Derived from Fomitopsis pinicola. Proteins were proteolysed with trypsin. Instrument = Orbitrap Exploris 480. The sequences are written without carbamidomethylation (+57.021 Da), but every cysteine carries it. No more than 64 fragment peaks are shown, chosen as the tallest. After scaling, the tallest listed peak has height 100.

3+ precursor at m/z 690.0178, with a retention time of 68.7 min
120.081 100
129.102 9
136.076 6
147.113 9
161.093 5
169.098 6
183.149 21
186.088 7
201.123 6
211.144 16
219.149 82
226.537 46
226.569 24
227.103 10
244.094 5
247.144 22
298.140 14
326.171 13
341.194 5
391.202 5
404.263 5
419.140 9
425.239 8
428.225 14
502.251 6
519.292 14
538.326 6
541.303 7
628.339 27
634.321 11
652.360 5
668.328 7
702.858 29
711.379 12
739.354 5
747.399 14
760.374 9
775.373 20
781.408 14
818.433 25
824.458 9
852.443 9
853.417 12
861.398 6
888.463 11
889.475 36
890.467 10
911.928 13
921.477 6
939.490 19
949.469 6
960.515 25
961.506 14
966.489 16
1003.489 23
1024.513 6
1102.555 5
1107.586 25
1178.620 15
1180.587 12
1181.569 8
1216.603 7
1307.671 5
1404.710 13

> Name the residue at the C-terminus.
Residue: lysine (K).

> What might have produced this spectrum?
IPIDVNEANVDLM[+15.9949]SLSGHK
Conf.: very high, 98%
Could also be: nothing close

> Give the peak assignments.
147.113 y1
341.194 y3
428.225 y4
541.303 y5
628.339 y6
775.373 y7
888.463 y8
1003.489 y9
502.251 y9(2+)
1102.555 y10
1216.603 y11
211.144 b2
538.326 b5
652.360 b6
781.408 b7
852.443 b8
966.489 b9
1180.587 b11
129.102 y1-H2O
711.379 y7-CH4SO
824.458 y8-CH4SO
939.490 y9-CH4SO
949.469 b9-NH3
183.149 a2
326.171 int PID
425.239 int PIDV
668.328 int PIDVNE